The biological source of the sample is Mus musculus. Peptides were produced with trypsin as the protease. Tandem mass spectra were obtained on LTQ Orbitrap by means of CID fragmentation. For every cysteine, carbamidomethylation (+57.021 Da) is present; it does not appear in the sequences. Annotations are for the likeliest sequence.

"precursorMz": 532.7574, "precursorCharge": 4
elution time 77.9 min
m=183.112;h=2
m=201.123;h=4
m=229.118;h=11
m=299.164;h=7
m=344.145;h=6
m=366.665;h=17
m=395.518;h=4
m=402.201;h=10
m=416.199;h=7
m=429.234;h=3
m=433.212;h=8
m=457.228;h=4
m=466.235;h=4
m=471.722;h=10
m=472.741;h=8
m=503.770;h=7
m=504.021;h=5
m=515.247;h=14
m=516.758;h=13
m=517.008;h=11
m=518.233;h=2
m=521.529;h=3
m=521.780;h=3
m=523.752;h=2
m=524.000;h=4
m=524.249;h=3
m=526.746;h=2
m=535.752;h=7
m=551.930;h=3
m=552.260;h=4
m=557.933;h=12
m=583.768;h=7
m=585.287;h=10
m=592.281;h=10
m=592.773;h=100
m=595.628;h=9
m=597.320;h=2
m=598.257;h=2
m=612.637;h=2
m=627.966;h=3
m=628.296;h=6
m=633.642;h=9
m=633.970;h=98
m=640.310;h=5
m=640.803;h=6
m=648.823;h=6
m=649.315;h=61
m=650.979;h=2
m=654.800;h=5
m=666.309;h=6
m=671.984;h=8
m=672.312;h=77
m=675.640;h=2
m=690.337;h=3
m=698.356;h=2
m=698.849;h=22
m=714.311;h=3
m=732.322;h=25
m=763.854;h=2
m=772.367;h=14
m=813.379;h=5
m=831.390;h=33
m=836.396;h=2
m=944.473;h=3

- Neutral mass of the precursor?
  2127.000 Da. Working: subtract the proton mass 1.00728 from the m/z, then multiply by 4.

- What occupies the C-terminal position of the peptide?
  Residue: arginine (R).

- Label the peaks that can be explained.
  201.12 [a2], 229.12 [b2], 299.16 [y4 2+], 344.15 [b3], 395.52 [y9 3+], 429.23 [a4], 433.21 [y10 3+], 457.23 [b4], 466.24 [y11 3+], 471.72 [y7 2+], 515.25 [y12 3+], 516.76 [parent-CH4SO 4+], 517.01 [parent-CH4SO 4+ 13C], 526.75 [y8-H2O 2+], 535.75 [y8 2+], 557.93 [y13 3+], 583.77 [y9-H2O 2+], 585.29 [b5], 592.77 [y9 2+], 595.63 [y14 3+], 597.32 [y4], 633.97 [y15 3+], 640.31 [y10-H2O 2+], 640.80 [y10-NH3 2+], 649.32 [y10 2+], 672.31 [y16 3+], 690.34 [y11-NH3 2+], 698.85 [y11 2+], 714.31 [b6-H2O], 732.32 [b6], 763.85 [y12-NH3 2+], 772.37 [y12 2+], 813.38 [b7-H2O], 831.39 [b7], 836.40 [y13 2+], 944.47 [b8]

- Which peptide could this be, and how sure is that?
  1. IDDLQM[Oxidation]VLNQTEDHRQ[Deamidated]R: 95%

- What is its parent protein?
  V-type proton ATPase 116 kDa subunit a 1 (Atp6v0a1, Q9Z1G4), residues 272 to 288.

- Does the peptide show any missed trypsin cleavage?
  Yes, 1: after R15.

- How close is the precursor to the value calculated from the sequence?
  Since the calculated m/z is 532.7576, the error works out to -0.5 ppm.